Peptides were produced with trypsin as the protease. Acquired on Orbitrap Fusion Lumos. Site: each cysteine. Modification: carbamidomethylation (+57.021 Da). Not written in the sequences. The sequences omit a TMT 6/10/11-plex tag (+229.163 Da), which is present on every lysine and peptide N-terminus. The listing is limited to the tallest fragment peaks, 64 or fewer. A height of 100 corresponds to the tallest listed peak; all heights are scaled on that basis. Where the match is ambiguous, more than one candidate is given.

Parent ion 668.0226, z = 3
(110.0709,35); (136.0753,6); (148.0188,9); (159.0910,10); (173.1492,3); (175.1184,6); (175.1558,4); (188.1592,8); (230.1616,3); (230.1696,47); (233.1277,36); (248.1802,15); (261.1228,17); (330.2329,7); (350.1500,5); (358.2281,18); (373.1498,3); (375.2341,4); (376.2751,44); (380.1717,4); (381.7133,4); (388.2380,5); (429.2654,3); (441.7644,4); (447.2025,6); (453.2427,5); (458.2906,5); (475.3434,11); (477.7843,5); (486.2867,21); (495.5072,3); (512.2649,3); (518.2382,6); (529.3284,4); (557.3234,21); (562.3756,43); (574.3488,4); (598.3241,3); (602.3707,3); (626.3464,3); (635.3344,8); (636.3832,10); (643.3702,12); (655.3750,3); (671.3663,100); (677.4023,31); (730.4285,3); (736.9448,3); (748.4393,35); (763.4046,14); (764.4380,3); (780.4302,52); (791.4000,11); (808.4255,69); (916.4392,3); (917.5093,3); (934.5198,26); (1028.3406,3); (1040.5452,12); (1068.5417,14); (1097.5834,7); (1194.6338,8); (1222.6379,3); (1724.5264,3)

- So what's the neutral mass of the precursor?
  Neutral mass: 2001.046 Da; formula: (m/z − 1.00728) × 3.

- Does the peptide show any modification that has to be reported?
  No, none.

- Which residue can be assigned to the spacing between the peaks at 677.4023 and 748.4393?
  The two peaks differ by 71.0370; this matches alanine (A), residue mass 71.0371.

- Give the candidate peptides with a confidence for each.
  QQANHPYWADSVK
Conf.: 99%

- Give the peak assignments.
  immonium H at 110.0709; immonium Y at 136.0753; immonium W at 159.0910; intact tag at 230.1696; int. PY-CO at 233.1277; int. PY at 261.1228; a1 at 330.2329; int. YW at 350.1500; b1 at 358.2281; int. WAD at 373.1498; y1 at 376.2751; int. PYW at 447.2025; b6^2+ at 453.2427; a2 at 458.2906; y2 at 475.3434; b2 at 486.2867; int. PYWA at 518.2382; a3 at 529.3284; b3 at 557.3234; y3 at 562.3756; a4 at 643.3702; b4 at 671.3663; y4 at 677.4023; y5-H2O at 730.4285; y5 at 748.4393; a5 at 780.4302; b5-NH3 at 791.4000; b5 at 808.4255; y6 at 934.5198; a7 at 1040.5452; b7 at 1068.5417; y7 at 1097.5834; y8 at 1194.6338

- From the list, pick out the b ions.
  b1, b2, b3, b4, b5, b6 and b7.

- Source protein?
  DNA topoisomerase 3-beta-1 (Top3b, Q9Z321), residues 356 to 368.

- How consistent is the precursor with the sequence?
  Calculated m/z 668.0231 implies an error of -0.7 ppm.